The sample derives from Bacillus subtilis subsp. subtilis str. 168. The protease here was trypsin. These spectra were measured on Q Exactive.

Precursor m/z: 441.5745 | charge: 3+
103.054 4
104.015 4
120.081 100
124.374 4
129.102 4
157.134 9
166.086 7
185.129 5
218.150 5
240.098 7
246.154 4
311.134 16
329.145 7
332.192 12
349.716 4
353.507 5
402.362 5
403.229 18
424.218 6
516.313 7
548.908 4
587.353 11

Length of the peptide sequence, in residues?
Residues: 12.

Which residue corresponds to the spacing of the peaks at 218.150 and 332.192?
Taking the difference yields 114.042, in agreement with asparagine (N), residue mass 114.043.

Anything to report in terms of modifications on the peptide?
No modification to report.

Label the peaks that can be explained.
120.081 [immonium F]; 129.102 [y1-18]; 157.134 [int AI-28]; 185.129 [int AI]; 218.150 [y2]; 240.098 [b2-18]; 311.134 [b3-18]; 329.145 [b3]; 332.192 [y3]; 403.229 [y4]; 424.218 [b4-18]; 516.313 [y5]; 587.353 [y6]

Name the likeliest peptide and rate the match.
EQAIFFAIANAK - almost certain, 99%

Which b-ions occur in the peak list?
b3.

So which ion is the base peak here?
Identity of m/z 120.081: immonium F - the immonium ion of phenylalanine.

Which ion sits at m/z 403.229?
m/z 403.229 = y4; the last 4 residues (ANAK), charge 1+.